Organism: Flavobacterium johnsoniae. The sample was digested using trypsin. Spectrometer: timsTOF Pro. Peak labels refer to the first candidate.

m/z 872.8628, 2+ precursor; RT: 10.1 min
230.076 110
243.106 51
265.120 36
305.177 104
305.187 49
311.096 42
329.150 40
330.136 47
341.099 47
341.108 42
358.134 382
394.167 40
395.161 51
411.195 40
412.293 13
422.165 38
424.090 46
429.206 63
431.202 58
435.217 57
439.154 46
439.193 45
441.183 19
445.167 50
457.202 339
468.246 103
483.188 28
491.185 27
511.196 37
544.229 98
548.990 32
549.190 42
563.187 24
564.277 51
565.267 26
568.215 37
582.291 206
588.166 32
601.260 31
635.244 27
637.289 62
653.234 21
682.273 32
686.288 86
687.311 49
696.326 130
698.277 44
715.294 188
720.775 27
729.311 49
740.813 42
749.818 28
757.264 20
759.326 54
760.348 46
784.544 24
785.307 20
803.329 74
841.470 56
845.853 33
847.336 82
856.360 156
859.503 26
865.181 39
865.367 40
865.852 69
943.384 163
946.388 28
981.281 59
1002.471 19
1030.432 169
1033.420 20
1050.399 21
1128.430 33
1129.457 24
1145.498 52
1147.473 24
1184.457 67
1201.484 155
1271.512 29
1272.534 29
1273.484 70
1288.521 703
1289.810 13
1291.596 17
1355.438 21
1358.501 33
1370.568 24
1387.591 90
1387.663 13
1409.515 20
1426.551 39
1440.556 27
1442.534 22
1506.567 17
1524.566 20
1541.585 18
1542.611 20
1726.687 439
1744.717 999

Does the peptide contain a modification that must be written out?
Yes, the peptide is modified: carbamidomethylation on C10.

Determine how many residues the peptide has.
The peptide has 16 residues.

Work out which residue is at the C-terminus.
K, that is, lysine.

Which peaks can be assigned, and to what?
305.187 y3 +TGK | 468.246 y4 +Y | 582.291 y5 +N | 696.326 y6 +N | 856.360 y7 +C(+57.02) | 943.384 y8 +S | 1030.432 y9 +S | 1201.484 y11 +GN | 1288.521 y12 +S | 1387.591 y13 +V | 230.076 b2 +DN | 358.134 b3 +Q | 457.202 b4 +V | 544.229 b5 +S | 601.260 b6 +G | 715.294 b7 +N | 1440.556 b13 | 1541.585 b14 +T | 564.277 y5-H2O | 565.267 y5-NH3 | 1184.457 y11-NH3 | 1271.512 y12-NH3 | 1370.568 y13-NH3 | 749.818 y14-NH3++ | 341.108 b3-NH3 | 439.193 b4-H2O | 698.277 b7-NH3 | 785.307 b8-NH3 | 1524.566 b14-NH3 | 330.136 a3 | 429.206 a4 | 1744.717 p | 243.106 internal NQ

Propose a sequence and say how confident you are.
DNQVSGNSSC(+57.02)NNYTGK
ID confidence: 0.99

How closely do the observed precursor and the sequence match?
The theoretical value, m/z 872.8632, yields a relative error of -0.5 ppm.

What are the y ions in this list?
y3, y4, y5, y6, y7, y8, y9, y11, y12 and y13.

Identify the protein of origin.
Heat shock protein HslJ (SAMN05444388_102316, A0A1M5IZ63), residues 65 to 80.